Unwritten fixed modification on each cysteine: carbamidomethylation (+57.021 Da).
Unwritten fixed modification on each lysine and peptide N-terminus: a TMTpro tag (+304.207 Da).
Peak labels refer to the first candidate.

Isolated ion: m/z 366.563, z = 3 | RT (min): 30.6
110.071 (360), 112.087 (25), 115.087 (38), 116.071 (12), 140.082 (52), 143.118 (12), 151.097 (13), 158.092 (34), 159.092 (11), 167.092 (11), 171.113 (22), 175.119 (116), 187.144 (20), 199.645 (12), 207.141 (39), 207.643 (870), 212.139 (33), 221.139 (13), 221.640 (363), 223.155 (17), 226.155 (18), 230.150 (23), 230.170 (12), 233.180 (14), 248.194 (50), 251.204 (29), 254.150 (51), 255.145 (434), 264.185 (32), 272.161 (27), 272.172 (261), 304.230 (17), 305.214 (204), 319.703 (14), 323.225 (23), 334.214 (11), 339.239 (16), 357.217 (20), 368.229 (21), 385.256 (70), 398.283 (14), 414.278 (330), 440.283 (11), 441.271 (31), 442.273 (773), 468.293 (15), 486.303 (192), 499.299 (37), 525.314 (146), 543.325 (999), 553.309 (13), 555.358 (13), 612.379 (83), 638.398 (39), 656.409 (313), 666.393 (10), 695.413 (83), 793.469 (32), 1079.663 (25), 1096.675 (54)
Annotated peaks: y1 +R 175.119, y2 +P 272.172, y3 +I 385.256, y4 +T 486.303, y5 +G 543.325, y6 +L 656.409, b1 +H 442.273, b1^2+ 221.640, b2 +L 555.358, b3 +G 612.379, b4^2+ +T 357.217, y1-NH3 158.092, y2-NH3 255.145, y3-NH3 368.229, y4-H2O 468.293, y5-H2O 525.314, y6-H2O 638.398, y6-H2O^2+ 319.703, b4-H2O 695.413, a1 414.278, internal LG-CO 143.118, internal LG 171.113, internal LGT-H2O 254.150, internal LGT 272.161, H immonium 110.071, R-NH3 immonium 112.087, tag ion 305.214
Possible peptides:
1. HLGTIPR, very strong
Mods: only the fixed ones; Calculated mass: 1096.6678 Da; Share of listed intensity explained: 76%; Backbone bonds with an ion: 6 of 6; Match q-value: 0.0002; From protein: Glial fibrillary acidic protein (Gfap, P47819); Position in protein: 28-34; Organism: Rattus norvegicus; Observed mass: 1096.667 Da

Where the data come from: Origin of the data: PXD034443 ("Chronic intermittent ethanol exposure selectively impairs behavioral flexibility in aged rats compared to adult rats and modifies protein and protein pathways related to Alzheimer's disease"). Organism of origin: Rattus norvegicus. The sample: material: hippocampus; time: aged (70 weeks old at start); tmt mix: ethanol gavage and water gavage rats; fraction: 7. Protease for the digest: trypsin. Note that the instrument was Q Exactive HF.